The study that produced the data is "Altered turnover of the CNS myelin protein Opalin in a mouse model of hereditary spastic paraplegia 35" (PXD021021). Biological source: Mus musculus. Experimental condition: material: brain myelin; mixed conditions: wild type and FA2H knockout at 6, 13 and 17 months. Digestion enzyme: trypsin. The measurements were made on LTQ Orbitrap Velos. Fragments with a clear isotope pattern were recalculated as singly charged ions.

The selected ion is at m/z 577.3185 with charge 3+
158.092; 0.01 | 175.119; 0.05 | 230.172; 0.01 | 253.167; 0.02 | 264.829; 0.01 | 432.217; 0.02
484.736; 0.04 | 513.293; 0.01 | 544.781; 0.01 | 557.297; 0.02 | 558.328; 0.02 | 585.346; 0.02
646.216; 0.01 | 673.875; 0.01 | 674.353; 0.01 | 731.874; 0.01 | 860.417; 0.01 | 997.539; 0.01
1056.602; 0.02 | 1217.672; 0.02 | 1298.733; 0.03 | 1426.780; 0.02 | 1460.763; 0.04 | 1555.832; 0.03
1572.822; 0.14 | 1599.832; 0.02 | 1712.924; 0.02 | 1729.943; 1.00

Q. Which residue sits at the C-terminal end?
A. Arginine, i.e. R.

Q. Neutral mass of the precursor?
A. Evaluating 3 × (m/z − 1.00728) gives 1728.934 Da.

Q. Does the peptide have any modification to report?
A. Yes. Present: a TMT 6/10/11-plex tag on K5.

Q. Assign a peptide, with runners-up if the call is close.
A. IRNEK(tmt)GEIEQER
Assignment confidence: confident, 99%

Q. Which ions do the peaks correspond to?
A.
158.092  y1-NH3+
175.119  y1+
230.172  tag ion
253.167  b2-NH3+
432.217  y3+
585.346  b8++
674.353  y5+
860.417  y7+
1056.602  b7+
1217.672  y8+
1298.733  b9+
1426.780  b10+
1460.763  y10+
1555.832  b11+
1599.832  y11-NH3+
1729.943  parent+

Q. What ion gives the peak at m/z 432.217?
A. The peak at m/z 432.217 is assigned to y3+, which represents the last 3 residues (QER), charge 1+.

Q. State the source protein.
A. Plasma membrane calcium-transporting ATPase 2 (Atp2b2, Q9R0K7), residues 721 to 732 (other genes whose proteins hold it: 2).